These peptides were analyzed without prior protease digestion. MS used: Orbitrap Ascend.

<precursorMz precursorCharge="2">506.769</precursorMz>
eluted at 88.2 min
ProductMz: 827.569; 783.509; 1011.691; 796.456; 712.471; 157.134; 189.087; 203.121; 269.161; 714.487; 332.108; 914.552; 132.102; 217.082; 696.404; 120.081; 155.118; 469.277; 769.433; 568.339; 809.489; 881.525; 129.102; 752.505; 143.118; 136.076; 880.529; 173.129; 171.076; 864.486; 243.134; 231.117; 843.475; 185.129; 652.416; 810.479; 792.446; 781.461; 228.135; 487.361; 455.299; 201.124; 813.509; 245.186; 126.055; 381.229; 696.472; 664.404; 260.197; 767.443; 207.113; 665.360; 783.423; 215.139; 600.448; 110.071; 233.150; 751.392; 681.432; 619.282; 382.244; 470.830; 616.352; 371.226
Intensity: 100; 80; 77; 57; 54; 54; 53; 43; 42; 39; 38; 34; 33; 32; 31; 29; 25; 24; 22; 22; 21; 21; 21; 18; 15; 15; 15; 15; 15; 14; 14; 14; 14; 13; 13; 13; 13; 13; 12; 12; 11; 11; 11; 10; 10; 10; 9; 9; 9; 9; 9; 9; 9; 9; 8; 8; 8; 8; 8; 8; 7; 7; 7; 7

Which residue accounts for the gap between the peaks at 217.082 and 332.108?
Spacing 115.026 -> aspartate (D), residue mass 115.027.

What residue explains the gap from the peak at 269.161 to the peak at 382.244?
The gap equals 113.083 and corresponds to leucine or isoleucine (L/I), which has a residue mass of 113.084.

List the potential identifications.
SEDLVSIHL
Est. probability: 0.99

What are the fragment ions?
110.071 [immonium H], 132.102 [y1], 189.087 [a2], 217.082 [b2], 269.161 [y2], 332.108 [b3], 382.244 [y3], 469.277 [y4], 681.432 [y6], 796.456 [y7]
Probably mixed in: ALLNIKVKL, 2+, precursor 506.35. Ions: 185.129 [b2], 260.197 [y2], 487.361 [y4], 600.448 [y5], 714.487 [y6], 752.505 [b7], 827.569 [y7]